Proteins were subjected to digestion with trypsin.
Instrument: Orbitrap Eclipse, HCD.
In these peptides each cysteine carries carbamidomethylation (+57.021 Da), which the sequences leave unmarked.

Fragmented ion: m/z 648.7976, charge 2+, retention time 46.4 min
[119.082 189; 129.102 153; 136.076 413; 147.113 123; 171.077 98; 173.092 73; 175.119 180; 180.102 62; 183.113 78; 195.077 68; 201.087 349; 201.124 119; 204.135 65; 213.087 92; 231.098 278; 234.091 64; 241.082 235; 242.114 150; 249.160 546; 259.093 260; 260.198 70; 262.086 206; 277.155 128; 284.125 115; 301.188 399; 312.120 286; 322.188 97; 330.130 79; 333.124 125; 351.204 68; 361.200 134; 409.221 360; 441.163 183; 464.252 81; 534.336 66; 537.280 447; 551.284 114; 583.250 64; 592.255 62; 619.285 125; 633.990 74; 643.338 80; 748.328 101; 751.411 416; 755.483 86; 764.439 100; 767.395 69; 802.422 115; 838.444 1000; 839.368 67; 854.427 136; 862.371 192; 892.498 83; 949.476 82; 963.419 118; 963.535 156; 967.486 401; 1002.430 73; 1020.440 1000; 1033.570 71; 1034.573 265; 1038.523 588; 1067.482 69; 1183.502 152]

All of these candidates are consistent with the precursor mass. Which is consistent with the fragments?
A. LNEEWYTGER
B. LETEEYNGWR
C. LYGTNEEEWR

Option C: LYGTNEEEWR.

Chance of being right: 0.99
Fragment assignments:
y8	1020.440
a2	249.160
Y immonium	136.076
y6	862.371
y1	175.119
y9	1183.502
y2	361.200
b2	277.155
y4	619.285
y7	963.419
y5	748.328
y8-18	1002.430
y9-18^2	583.250
y9^2	592.255
Further peaks fit a co-eluting peptide: TCAAQLVSYPGK [z=2] - y1 147.113, y2 204.135, b2 262.086, y3 301.188, b3 333.124, y4 464.252, y5 551.284, y10 1033.570